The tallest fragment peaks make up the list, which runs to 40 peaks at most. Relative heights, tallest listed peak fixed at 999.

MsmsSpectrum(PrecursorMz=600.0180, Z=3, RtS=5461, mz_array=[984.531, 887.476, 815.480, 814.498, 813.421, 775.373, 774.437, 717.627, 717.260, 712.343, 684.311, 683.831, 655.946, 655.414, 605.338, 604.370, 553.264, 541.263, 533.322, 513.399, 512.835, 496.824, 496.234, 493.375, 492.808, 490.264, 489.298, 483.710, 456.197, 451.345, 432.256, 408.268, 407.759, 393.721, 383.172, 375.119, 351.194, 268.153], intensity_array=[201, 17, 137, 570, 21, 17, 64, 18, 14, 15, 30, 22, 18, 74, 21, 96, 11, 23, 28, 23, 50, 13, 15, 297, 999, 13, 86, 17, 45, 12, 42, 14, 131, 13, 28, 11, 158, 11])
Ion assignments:
mz,ion
432.256,y4
774.437,y8
887.476,y9 +I
984.531,y10 +P
533.322,b2 +[TMTpro]-LD
604.370,b3 +A
814.498,b5 +PI
Likeliest peptide: [TMTpro]-LDAPIPIGDLGGSLR
Certainty: 90%
Modifications: a TMTpro tag on the N-terminus; Elemental formula: C74[13C]7H137N19[15N]2O24; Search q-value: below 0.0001; Order taken from the database: L1-D2, P4-I5, G8-G11, G12-R15

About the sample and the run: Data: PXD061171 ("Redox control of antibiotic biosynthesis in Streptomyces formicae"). Sampled organism(s): Streptomyces formicae. Conditions of this sample: material: whole-cell biomass; medium: SFM agar; time: 5 days growth. Enzyme used for proteolysis: trypsin. Measured on Orbitrap Eclipse (CID).